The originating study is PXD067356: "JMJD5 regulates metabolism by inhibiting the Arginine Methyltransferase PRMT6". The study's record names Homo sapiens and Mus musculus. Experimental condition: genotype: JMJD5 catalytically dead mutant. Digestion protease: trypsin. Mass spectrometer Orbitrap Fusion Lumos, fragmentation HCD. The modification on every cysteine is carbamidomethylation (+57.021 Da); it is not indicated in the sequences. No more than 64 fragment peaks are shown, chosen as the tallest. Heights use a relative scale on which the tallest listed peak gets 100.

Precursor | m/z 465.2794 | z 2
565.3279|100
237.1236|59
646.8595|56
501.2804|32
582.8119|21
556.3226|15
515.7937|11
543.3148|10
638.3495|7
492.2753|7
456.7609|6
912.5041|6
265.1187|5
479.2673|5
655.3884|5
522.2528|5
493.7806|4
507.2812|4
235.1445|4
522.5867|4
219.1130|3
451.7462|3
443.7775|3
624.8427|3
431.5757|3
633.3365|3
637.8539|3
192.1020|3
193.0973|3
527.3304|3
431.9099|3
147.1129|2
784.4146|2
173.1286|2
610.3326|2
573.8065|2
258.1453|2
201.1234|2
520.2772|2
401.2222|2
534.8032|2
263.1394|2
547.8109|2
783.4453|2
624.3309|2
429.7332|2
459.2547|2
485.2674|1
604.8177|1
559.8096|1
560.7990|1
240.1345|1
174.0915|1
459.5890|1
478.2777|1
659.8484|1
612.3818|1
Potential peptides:
* KLREQQK - 0.30
Precursor neutral mass: 928.544 Da
Fragment assignments: 147.1129 y1 +K | 527.3304 b4 | 655.3884 b5 +Q | 783.4453 b6 +Q | 258.1453 y2-NH3 | 638.3495 b5-NH3 | 456.7609 precursor-NH3²⁺